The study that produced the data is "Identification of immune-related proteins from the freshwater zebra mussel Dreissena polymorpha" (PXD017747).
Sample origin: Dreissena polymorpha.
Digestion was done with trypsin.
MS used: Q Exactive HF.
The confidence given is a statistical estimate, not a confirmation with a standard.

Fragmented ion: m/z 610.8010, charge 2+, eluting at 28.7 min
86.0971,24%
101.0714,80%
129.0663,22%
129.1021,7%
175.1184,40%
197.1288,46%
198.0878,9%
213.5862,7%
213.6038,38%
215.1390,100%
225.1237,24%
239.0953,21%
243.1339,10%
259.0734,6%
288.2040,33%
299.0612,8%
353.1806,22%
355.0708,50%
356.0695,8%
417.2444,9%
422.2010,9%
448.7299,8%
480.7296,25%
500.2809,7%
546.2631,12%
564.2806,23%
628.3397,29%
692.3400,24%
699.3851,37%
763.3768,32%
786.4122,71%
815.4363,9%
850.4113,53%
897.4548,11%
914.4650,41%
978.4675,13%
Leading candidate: EIQSAQM[+15.9949]EIR
Match confidence: 99%
Runners-up: none close
Modifications: oxidation on M7; Chemical formula: C49H85N15O19S; Backbone bonds with an ion: 8 of 9; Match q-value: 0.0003; Taxon: Dreissena polymorpha
Labelled peaks: 215.1390 a2, 101.0714 imm Q, 786.4122 y7-CH4SO, 850.4113 y7, 914.4650 y8-CH4SO, 175.1184 y1, 288.2040 y2, 763.3768 y6, 628.3397 y5-CH4SO, 480.7296 y8-H2O 2+, 86.0971 imm L/I, 692.3400 y5, 225.1237 b2-H2O, 564.2806 y4, 353.1806 b3-H2O, 978.4675 y8, 243.1339 b2, 417.2444 y3, 500.2809 y4-CH4SO